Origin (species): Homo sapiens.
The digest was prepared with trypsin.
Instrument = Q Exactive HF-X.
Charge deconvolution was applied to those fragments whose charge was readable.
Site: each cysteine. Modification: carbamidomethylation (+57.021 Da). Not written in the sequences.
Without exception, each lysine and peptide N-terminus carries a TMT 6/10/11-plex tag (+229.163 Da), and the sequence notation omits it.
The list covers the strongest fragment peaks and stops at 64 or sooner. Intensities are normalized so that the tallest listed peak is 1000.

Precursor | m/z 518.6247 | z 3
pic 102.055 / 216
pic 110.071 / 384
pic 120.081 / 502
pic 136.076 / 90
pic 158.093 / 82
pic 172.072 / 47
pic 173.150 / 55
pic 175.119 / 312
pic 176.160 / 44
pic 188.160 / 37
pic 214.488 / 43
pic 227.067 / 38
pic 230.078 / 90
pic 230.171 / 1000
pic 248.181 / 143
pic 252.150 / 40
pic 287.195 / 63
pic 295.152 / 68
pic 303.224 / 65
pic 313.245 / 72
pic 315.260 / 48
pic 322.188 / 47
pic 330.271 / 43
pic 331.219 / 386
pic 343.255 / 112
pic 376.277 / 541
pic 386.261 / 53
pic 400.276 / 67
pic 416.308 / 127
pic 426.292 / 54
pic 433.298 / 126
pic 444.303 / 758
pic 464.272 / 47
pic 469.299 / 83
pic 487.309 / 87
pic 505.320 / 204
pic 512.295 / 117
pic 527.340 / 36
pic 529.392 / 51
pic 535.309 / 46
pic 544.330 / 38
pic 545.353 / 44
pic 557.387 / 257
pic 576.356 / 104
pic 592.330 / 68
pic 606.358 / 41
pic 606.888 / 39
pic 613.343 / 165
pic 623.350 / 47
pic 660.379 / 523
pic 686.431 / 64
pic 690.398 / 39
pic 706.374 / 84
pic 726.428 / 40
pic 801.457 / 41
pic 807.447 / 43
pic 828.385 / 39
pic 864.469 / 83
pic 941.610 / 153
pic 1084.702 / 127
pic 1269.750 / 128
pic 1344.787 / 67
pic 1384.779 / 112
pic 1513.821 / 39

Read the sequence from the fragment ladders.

Converting the precursor at m/z 518.6247 (3+) to neutral mass gives 1552.852 Da.

y ladder, read from the C-terminal end, beginning with water plus a proton (19.018):
y1 376.277: +357.259 = K(+229.16)
y2 505.320: +129.043 = E
y3 576.356: +71.036 = A
y4 690.398: +114.042 = N
Step from the final y ion to the whole peptide (MH+): 863.46 = residues left unassigned

b series (read from the N-terminus; start 1.007, a proton):
b1 343.255: +342.248 = L/I with the terminal +229.16
b2 444.303: +101.048 = T
b3 545.353: +101.050 = T
b4 660.379: +115.026 = D
b5 807.447: +147.068 = F
b6 864.469: +57.022 = G

Match = LTTDFGNAEK, mass (calc.) = 1552.850 Da. The steps do not tell L from I, so the letters chosen there are not shown by the ladders.

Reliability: very high, 99%
Ion assignments:
376.277: y1+
505.320: y2+
576.356: y3+
690.398: y4+
343.255: b1+
444.303: b2+
545.353: b3+
660.379: b4+
807.447: b5+
864.469: b6+
487.309: y2-H2O+
426.292: b2-H2O+
527.340: b3-H2O+
315.260: a1+
416.308: a2+
102.055: imm E
120.081: imm F
230.171: cleaved tag